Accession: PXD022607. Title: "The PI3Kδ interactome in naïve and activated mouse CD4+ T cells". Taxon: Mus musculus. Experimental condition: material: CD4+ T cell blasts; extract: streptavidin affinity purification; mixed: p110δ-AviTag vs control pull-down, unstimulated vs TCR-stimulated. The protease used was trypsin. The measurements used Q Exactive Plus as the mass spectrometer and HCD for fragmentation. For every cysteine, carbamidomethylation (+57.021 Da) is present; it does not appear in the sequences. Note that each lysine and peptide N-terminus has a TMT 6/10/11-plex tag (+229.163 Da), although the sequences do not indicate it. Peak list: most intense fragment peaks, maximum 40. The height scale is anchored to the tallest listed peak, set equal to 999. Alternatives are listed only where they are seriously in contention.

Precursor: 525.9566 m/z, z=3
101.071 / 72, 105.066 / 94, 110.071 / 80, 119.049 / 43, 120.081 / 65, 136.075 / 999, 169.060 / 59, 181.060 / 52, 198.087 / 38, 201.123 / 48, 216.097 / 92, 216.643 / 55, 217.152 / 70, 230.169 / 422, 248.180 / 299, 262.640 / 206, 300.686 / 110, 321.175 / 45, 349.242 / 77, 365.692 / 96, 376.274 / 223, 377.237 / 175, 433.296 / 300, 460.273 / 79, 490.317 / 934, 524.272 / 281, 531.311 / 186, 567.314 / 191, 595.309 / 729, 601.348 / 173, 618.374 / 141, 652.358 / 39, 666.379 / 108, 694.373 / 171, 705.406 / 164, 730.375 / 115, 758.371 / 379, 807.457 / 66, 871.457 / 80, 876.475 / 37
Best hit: FM[Oxidation]AYLSQGGK - very high, 99%
Theoretical neutral mass: 1574.8532 Da | Error: -3.3 ppm | Matched intensity: 83% | Backbone bonds with an ion: 9 of 9 | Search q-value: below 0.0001 | Source protein: Biotin--protein ligase (Hlcs, Q920N2)
Explained peaks: imm(Y) = 136.075, y3 = 490.317, b3 = 595.309, intact tag = 230.169, b4 = 758.371, y2 = 433.296, b2 = 524.272, y1 = 376.274, a3 = 567.314, b3-CH4SO = 531.311, b1 = 377.237, y4-NH3 = 601.348, b4-CH4SO = 694.373, y5 = 705.406, y4 = 618.374, a4 = 730.375, int. SQ = 216.097, b5 = 871.457, b2-CH4SO = 460.273, a1 = 349.242, imm(Q) = 101.071, y2 2+ = 217.152, b5-CH4SO = 807.457, imm(F) = 120.081, int. LS = 201.123, int. SQ-H2O = 198.087